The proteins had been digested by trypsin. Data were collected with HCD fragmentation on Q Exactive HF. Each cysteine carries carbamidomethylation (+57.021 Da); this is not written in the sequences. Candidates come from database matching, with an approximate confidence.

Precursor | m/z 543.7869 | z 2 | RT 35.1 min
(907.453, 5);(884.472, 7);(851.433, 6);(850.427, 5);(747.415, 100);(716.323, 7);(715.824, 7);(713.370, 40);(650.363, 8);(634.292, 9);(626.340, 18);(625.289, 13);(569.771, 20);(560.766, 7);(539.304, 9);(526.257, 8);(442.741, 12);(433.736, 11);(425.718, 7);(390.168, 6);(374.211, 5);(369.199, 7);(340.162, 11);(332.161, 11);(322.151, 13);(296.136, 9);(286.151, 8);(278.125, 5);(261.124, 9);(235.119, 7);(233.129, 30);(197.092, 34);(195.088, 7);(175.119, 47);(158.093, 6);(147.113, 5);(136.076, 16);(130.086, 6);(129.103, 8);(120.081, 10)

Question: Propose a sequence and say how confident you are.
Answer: TTHPSQFLR
Confidence: 98%

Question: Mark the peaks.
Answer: 175.119: y1 +R, 650.363: y5, 747.415: y6 +P, 374.211: y6²⁺, 884.472: y7 +H, 442.741: y7²⁺, 340.162: b3 +TTH, 158.093: y1-NH3, 433.736: y7-H2O²⁺, 322.151: b3-H2O, 634.292: b6-H2O, 235.119: internal-HP, 120.081: immonium F